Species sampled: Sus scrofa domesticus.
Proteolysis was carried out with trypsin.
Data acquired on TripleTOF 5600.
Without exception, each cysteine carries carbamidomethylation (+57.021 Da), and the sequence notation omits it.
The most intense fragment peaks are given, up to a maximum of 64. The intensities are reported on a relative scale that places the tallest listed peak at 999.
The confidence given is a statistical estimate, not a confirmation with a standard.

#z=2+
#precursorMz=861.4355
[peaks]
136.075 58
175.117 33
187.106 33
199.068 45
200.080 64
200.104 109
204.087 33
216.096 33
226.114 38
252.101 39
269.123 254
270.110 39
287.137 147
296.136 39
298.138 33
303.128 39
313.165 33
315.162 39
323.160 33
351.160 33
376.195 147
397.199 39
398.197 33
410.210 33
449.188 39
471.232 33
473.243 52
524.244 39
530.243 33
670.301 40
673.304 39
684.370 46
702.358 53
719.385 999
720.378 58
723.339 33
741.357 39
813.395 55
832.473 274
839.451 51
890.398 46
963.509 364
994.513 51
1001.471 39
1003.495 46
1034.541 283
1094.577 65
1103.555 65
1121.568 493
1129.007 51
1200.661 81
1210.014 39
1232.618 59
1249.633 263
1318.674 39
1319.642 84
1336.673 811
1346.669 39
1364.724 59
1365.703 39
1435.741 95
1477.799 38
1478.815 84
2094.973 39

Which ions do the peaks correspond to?
y1 175.117
int. SV 187.106
b2 200.104
int. QS 216.096
b3-H2O 269.123
b3-NH3 270.110
b3 287.137
y3 376.195
b5 473.243
y6-NH3 702.358
y6 719.385
b8-H2O 741.357
y7 832.473
b9 890.398
y8 963.509
b10 1003.495
y9 1034.541
y10-H2O 1103.555
y10 1121.568
y11-NH3 1232.618
y11 1249.633
y12-H2O 1318.674
y12-NH3 1319.642
y12 1336.673
b13 1346.669
y13 1435.741

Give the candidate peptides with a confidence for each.
AQSVSQSAMLPFVSNR (very strong)

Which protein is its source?
Tektin (TEKT3, F1SDE8), residues 72 to 87; the same sequence is also encoded elsewhere (other genes: 3).